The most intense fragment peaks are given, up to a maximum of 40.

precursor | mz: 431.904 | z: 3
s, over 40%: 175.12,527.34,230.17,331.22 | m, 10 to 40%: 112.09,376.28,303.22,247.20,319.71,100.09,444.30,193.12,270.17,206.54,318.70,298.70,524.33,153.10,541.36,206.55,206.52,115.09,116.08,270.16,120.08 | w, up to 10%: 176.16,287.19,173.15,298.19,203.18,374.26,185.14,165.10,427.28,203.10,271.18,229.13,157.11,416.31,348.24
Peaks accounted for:
* 175.12 = y1
* 230.17 = whole tag
* 331.22 = y2
* 112.09 = imm R-NH3
* 444.30 = y3
* 524.33 = y4-NH3
* 541.36 = y4
* 427.28 = y3-NH3
* 271.18 = y4^2
* 157.11 = y1-H2O
Candidate sequences:
1. [+229.1629]-S[+79.9663]LQDPLRR, very likely
Calculated mass: 1292.6805 Da
Share of listed intensity explained: 41%
Neutral mass: 1292.690 Da

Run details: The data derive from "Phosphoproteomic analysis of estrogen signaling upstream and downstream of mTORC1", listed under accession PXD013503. Sample: Homo sapiens. Recorded for this sample: strain: MCF-7; material: cells; mixed conditions: estrogen; estrogen plus rapamycin. Source instrument: Q Exactive.